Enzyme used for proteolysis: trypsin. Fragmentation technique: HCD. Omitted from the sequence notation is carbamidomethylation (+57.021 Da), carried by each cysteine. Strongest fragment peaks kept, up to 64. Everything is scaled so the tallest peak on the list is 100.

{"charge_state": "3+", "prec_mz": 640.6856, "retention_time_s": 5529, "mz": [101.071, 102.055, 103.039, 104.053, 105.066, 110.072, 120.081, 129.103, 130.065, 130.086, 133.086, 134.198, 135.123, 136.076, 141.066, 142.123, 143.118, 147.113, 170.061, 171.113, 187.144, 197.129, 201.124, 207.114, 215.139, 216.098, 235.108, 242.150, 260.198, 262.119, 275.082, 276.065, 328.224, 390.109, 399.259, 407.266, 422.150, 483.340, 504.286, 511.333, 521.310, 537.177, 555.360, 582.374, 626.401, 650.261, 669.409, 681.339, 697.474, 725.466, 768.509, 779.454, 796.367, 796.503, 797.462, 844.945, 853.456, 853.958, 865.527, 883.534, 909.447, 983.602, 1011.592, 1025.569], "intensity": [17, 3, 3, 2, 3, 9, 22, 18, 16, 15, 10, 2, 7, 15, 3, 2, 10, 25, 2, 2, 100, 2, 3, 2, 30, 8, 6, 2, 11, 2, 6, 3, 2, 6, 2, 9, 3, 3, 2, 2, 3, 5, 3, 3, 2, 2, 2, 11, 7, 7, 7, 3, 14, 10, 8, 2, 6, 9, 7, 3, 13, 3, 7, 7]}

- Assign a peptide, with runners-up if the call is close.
  TLLARAVASQLDCNFLK
Certainty: confident

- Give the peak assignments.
  - imm. Q, 101.07
- imm. F, 120.08
- y1-H2O, 129.10
- y1-NH3, 130.09
- int AV-CO, 143.12
- y1, 147.11
- int AV, 171.11
- a2, 187.14
- b2-H2O, 197.13
- b2, 215.14
- int SQ, 216.10
- int QL, 242.15
- y2, 260.20
- int NF, 262.12
- int CN, 275.08
- int DC, 276.07
- b3, 328.22
- int DCN, 390.11
- b4, 399.26
- y3, 407.27
- int CNF, 422.15
- y4-NH3, 504.29
- y4, 521.31
- int DCNF, 537.18
- b5, 555.36
- b6, 626.40
- y5, 681.34
- a7, 697.47
- b7, 725.47
- a8, 768.51
- y6, 796.37
- b8, 796.50
- y15-NH3^2, 844.95
- y15^2, 853.46
- y15^2 M+1, 853.96
- b9-H2O, 865.53
- b9, 883.53
- y7, 909.45
- a10, 983.60
- b10, 1011.59

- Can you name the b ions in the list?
  b2, b3, b4, b5, b6, b7, b8, b9 and b10.

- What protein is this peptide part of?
  26S proteasome regulatory subunit 10B (Psmc6, P62334), residues 181 to 197.

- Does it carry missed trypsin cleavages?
  1 missed: after R5.

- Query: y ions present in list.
  y1, y2, y3, y4, y5, y6, y7 and y15.